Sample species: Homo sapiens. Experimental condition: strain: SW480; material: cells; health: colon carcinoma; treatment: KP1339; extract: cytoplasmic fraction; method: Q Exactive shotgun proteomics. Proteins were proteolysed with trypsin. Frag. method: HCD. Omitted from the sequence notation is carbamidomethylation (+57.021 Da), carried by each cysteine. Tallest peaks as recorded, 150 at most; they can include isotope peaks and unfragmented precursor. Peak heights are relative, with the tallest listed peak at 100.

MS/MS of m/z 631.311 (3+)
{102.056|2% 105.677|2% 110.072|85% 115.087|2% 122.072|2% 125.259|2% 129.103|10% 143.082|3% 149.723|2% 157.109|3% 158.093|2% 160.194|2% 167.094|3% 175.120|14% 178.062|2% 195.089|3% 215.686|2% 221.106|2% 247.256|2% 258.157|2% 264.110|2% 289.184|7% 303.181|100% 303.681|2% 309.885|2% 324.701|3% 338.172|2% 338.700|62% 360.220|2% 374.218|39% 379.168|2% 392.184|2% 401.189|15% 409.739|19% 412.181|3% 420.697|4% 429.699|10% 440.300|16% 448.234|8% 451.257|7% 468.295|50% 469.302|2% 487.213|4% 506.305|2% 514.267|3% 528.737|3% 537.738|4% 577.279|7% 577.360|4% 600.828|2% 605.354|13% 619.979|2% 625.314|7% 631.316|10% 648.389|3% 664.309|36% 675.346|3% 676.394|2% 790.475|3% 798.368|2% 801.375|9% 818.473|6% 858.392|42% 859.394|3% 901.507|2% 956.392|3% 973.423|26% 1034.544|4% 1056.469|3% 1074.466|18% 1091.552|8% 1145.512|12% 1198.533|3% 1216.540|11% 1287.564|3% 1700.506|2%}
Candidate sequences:
- RTPIHAAATN[Deamidated]GHSECLR	confident
Mods: deamidation on N10; Formula: C77H126N28O26S; Calculated monoisotopic mass: 1890.9119 Da; Matched intensity: 91%; From protein: Serine/threonine-protein phosphatase 6 regulatory ankyrin repeat subunit A (ANKRD28, O15084); Observed mass: 1890.911 Da
Marked peaks: 175.120 y1 +R, 448.234 y3 +CL, 577.279 y4 +E, 664.309 y5 +S, 801.375 y6 +H, 401.189 y6^2, 858.392 y7 +G, 429.699 y7^2, 973.423 y8 +N[Deamidated], 487.213 y8^2, 1074.466 y9 +T, 537.738 y9^2, 1145.512 y10 +A, 1216.540 y11 +A, 1287.564 y12 +A, 258.157 b2 +RT, 468.295 b4 +PI, 605.354 b5 +H, 303.181 b5^2, 676.394 b6 +A, 338.700 b6^2, 374.218 b7^2 +A, 818.473 b8 +A, 409.739 b8^2, 1034.544 b10 +TN[Deamidated], 1091.552 b11 +G, 157.109 y1-H2O, 158.093 y1-NH3, 392.184 y6-H2O^2, 420.697 y7-H2O^2, 956.392 y8-NH3, 1056.469 y9-H2O, 528.737 y9-H2O^2, 1198.533 y11-H2O, 901.507 b9-H2O, 451.257 b9-H2O^2, 440.300 a4, 577.360 a5, 790.475 a8, 625.314 p-H2O^3, 631.316 p^3, 115.087 int. AA-CO, 143.082 int. AA, 167.094 int. GH-CO, 195.089 int. GH, 102.056 imm. E, 110.072 imm. H, 303.681 b5^2 iso1, 469.302 b4 iso1, 859.394 y7 iso1